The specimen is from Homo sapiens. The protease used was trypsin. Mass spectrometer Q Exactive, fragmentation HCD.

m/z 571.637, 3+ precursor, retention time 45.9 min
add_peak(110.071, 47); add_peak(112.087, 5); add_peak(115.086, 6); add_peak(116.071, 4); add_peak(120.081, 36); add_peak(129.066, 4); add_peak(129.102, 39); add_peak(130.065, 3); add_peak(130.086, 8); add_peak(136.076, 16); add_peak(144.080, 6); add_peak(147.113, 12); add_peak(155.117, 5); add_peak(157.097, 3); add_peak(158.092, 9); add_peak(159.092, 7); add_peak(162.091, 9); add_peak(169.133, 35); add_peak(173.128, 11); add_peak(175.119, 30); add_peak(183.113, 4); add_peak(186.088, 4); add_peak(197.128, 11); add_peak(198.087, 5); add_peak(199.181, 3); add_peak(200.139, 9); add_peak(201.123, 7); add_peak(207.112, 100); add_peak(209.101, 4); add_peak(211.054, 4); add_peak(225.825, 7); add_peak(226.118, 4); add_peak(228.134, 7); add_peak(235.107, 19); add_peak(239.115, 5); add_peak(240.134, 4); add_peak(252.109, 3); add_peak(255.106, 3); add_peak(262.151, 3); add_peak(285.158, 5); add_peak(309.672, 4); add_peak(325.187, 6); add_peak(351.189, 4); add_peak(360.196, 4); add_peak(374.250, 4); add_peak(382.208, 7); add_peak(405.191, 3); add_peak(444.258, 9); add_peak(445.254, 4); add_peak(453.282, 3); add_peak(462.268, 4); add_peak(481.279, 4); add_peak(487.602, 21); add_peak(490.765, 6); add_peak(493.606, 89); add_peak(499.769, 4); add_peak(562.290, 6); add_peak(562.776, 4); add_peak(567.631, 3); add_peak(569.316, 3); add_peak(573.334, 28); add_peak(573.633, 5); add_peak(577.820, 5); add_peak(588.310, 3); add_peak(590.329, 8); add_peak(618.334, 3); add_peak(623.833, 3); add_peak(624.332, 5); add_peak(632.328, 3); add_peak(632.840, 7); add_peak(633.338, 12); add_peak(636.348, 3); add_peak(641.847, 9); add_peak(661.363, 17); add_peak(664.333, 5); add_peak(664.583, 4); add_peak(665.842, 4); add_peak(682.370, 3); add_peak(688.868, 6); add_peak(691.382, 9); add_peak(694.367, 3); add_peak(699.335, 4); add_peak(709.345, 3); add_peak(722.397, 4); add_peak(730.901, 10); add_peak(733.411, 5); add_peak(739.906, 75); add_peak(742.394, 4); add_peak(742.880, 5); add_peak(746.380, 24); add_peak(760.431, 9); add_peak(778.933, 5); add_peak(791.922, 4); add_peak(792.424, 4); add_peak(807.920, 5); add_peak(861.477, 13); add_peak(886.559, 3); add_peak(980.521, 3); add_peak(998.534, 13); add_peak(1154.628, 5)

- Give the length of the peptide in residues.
  Number of residues: 16.

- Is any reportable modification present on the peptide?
  No, there is none to report.

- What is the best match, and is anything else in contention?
  SFPVQGVHTVAQTVSR, near certain

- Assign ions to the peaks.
  110.071 is H immonium, 112.087 is R-NH3 immonium, 120.081 is F immonium, 129.102 is int(GV-CO), 157.097 is int(GV), 158.092 is y1-NH3, 169.133 is int(PV-CO), 173.128 is int(TV-CO), 175.119 is y1, 183.113 is int(TV-H2O), 186.088 is int(QG), 197.128 is int(PV), 200.139 is int(VQ-CO), 201.123 is int(TV), 207.112 is a2, 228.134 is int(VQ), 235.107 is b2, 239.115 is int(HT), 262.151 is y2, 285.158 is int(VQG), 325.187 is int(PVQ), 382.208 is int(PVQG), 444.258 is y4-H2O, 462.268 is y4, 481.279 is int(PVQGV), 490.765 is y9-H2O^2+, 493.606 is y14^3+, 499.769 is y9^2+, 577.820 is y11^2+, 590.329 is y5, 618.334 is int(PVQGVH), 632.840 is y12-H2O^2+, 633.338 is y12-NH3^2+, 641.847 is y12^2+, 661.363 is y6, 682.370 is y13-H2O^2+, 691.382 is y13^2+, 730.901 is y14-H2O^2+, 739.906 is y14^2+, 760.431 is y7, 861.477 is y8, 980.521 is y9-H2O, 998.534 is y9, 1154.628 is y11